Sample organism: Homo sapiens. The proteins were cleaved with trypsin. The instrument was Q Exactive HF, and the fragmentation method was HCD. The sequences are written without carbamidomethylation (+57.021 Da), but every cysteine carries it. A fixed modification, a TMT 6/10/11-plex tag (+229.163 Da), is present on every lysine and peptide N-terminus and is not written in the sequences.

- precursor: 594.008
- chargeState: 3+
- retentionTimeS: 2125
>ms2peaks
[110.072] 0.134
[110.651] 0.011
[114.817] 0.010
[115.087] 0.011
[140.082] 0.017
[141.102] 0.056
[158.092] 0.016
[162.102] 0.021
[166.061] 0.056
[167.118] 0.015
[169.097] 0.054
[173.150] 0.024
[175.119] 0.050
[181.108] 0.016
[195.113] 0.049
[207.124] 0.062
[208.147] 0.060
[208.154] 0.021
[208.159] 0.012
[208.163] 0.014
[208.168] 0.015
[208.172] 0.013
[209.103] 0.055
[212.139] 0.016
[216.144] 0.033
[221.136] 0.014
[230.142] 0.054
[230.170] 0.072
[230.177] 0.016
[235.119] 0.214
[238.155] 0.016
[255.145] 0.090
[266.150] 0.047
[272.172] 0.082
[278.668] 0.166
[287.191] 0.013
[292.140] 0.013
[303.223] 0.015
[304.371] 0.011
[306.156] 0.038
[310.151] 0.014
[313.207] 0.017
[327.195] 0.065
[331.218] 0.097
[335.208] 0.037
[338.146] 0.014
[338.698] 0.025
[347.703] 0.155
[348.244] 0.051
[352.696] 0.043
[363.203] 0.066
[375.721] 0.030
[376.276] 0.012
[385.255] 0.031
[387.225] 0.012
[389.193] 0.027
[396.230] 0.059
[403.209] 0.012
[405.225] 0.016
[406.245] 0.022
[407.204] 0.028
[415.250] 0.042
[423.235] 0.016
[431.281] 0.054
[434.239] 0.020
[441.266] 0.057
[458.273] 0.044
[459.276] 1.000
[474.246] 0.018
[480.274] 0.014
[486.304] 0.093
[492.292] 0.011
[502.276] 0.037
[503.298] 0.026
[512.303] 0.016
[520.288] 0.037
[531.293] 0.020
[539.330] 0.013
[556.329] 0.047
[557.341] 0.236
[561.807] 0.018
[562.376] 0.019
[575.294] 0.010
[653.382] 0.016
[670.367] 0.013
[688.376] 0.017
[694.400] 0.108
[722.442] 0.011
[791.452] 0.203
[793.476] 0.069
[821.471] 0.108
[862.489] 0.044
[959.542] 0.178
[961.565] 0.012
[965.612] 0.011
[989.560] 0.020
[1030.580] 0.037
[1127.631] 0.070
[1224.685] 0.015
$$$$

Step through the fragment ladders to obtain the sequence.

The neutral mass of the precursor (m/z 594.008, 3+) is 1779.002 Da.

y ions: C-terminus first, starting mass water plus a proton (19.018):
y1 175.119: +156.101 = R
y2 272.172: +97.053 = P
y3 385.255: +113.083 = L/I
y4 486.304: +101.049 = T
y5 557.341: +71.037 = A
y6 694.400: +137.059 = H
y7 791.452: +97.052 = P
y8 862.489: +71.037 = A
y9 959.542: +97.053 = P
y10 1030.580: +71.038 = A
y11 1127.631: +97.051 = P
y12 1224.685: +97.054 = P
Step from the final y ion to the whole peptide (MH+): 555.32 = residues not identified by this step

b series | from N-terminus | start H+ (1.007):
b1 331.218: +330.211 = T with the terminal +229.16
b2 459.276: +128.058 = Q
b3 556.329: +97.053 = P
b4 653.382: +97.053 = P
b6 821.471: +168.089 = maybe A + P; order not shown
b8 989.560: +168.089 = maybe A + P; order not shown

TQPPPAPAPHATLPR is the matched peptide, and its calculated mass is 1778.999 Da. Telling L from I takes more than these masses.

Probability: 0.99
Fragment annotation: 459.276 = b2 | 557.341 = y5 | 235.119 = PH internal | 791.452 = y7 | 959.542 = y9 | 347.703 = y6++ | 110.072 = imm. H | 821.471 = b6 | 694.400 = y6 | 331.218 = b1 | 486.304 = y4 | 255.145 = y2-NH3 | 272.172 = y2 | 230.170 = cleaved tag | 1127.631 = y11 | 793.476 = a6 | 363.203 = PPPA internal | 207.124 = PH-CO internal | 396.230 = y7++ | 441.266 = b2-H2O | 141.102 = PA-CO internal | 209.103 = HA internal | 169.097 = PA internal | 431.281 = a2 | 175.119 = y1 | 195.113 = PP internal | 556.329 = b3 | 266.150 = PPA internal | 862.489 = y8 | 306.156 = APH internal | 520.288 = PHATL internal | 1030.580 = y10 | 385.255 = y3 | 407.204 = PHAT internal | 338.698 = y6-H2O++ | 531.293 = PPPAPA internal | 989.560 = b8 | 434.239 = PPAPA internal | 474.246 = PAPHA internal | 423.235 = y8-NH3++ | 653.382 = b4 | 181.108 = HA-CO internal | 158.092 = y1-NH3 | 303.223 = a1 | 167.118 = PP-CO internal | 1224.685 = y12 | 310.151 = HAT internal | 480.274 = y9++ | 539.330 = y5-H2O | 292.140 = HAT-H2O internal | 403.209 = PAPH internal | 961.565 = a8 | 387.225 = y7-H2O++ | 575.294 = PAPHAT internal